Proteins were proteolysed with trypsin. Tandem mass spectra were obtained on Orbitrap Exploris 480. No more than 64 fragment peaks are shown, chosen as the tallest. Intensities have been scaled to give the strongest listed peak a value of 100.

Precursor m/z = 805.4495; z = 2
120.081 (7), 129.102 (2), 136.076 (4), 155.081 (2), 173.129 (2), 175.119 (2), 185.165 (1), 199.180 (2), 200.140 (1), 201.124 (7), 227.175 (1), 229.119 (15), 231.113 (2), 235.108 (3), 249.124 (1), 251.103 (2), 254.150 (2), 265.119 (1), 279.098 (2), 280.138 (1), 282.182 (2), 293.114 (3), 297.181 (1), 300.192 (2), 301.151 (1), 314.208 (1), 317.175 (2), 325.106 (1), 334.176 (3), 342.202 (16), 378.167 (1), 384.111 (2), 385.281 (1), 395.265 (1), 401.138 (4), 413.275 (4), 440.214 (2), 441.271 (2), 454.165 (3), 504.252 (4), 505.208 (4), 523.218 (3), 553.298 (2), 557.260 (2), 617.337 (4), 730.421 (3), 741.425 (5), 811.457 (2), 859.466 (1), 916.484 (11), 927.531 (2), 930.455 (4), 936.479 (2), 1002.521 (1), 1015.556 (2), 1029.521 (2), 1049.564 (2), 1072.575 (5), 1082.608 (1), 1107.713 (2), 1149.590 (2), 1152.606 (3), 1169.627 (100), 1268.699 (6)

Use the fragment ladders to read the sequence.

Charge 2+ and m/z 805.4495 put the neutral mass of the precursor at 1608.884 Da.

The y series goes from the C-terminus, and its starting value is water plus a proton (19.018):
y1 175.119: +156.101 = R
y 504.252: +329.133 = a stretch that the mass alone does not identify
y 617.337: +113.085 = L/I
y 730.421: +113.084 = L/I
y 859.466: +129.045 = E
y 916.484: +57.018 = G
y 1015.556: +99.072 = V
y 1072.575: +57.019 = G
y 1169.627: +97.052 = P
y 1268.699: +99.072 = V
From the last y ion up to MH+: 341.19 = a stretch that the mass alone does not identify

Stepping through the b ions from the N-terminus, beginning from a proton (1.007):
b2 229.119: +228.112 = perhaps D + L/I, or E + V, or M + P (order unknown)
b3 342.202: +113.083 = L/I
b4 441.271: +99.069 = V

Together the steps give (228.112 Da)LVPGVGELL(329.133 Da)R, with each open stretch written as its mass. L = Leu or Ile.

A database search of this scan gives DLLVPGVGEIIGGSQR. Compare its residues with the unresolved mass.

DL weighs 228.111, for the gap of 228.112.
GGSQ weighs 329.134, for the gap of 329.133.
The peptide's calculated mass is 1608.884 Da.

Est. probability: 99%
Annotation: y1 at 175.119 | y5 at 504.252 | y6 at 617.337 | y7 at 730.421 | y8 at 859.466 | y9 at 916.484 | y10 at 1015.556 | y11 at 1072.575 | y12 at 1169.627 | y13 at 1268.699 | b2 at 229.119 | b3 at 342.202 | b4 at 441.271 | y12-NH3 at 1152.606 | a2 at 201.124 | a3 at 314.208 | a4 at 413.275 | PG internal at 155.081 | LL-CO internal at 199.180 | LL internal at 227.175 | VPG internal at 254.150 | PGVGE internal at 440.214 | PGVGEI internal at 553.298